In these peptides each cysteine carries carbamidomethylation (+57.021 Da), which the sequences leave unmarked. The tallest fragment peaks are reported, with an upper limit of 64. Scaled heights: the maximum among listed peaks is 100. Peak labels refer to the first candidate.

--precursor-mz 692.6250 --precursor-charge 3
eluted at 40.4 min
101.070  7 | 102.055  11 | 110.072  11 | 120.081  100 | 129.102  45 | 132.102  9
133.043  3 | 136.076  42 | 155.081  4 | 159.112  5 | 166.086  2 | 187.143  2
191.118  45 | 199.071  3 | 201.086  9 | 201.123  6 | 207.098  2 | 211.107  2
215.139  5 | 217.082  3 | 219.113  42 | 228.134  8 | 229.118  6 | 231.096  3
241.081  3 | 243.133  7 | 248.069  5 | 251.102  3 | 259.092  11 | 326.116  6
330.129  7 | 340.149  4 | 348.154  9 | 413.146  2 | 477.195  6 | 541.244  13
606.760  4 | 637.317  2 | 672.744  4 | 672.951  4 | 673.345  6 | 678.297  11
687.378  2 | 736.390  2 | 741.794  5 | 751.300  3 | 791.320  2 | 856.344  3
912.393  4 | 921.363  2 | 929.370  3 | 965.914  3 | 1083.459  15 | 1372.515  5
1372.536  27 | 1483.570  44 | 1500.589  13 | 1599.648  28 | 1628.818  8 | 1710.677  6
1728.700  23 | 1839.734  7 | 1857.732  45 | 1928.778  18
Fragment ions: 166.086 (y1), 326.116 (y2), 413.146 (y3), 541.244 (y4), 678.297 (y5), 912.393 (y7), 1083.459 (y9), 606.760 (y10(2+)), 1372.536 (y11), 1500.589 (y12), 1599.648 (y13), 1728.700 (y14), 1857.732 (y15), 929.370 (y15(2+)), 1928.778 (y16), 219.113 (b2), 348.154 (b3), 477.195 (b4), 1483.570 (y12-17), 741.794 (y12-18(2+)), 791.320 (y13-18(2+)), 1710.677 (y14-18), 856.344 (y14-17(2+)), 1839.734 (y15-18), 191.118 (a2), 201.086 (int(AE)), 201.123 (int(EV-28)), 211.107 (int(EV-18)), 228.134 (int(VQ)), 229.118 (int(EV)), 231.096 (int(EE-28)), 241.081 (int(EE-18)), 248.069 (int(SC)), 259.092 (int(EE)), 330.129 (int(AEE)), 101.070 (imm. Q), 102.055 (imm. E), 110.072 (imm. H), 120.081 (imm. F), 133.043 (imm. C(cam))
Call: FAEEVQCEGNSFHKSCF, 0.99
Chemical formula: C89H126N24O30S2
Calculated mass: 2074.8513 Da
Precursor error: +0.9 ppm
Share of listed intensity explained: 77%
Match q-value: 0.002
Species: Mus musculus
Stretches of unproven order: G9-N10, S11-F12

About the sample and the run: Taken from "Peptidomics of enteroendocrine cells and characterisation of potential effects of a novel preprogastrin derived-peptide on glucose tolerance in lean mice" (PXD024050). The specimen is from Mus musculus. The samples were not digested with a protease. Note that the instrument was Q Exactive.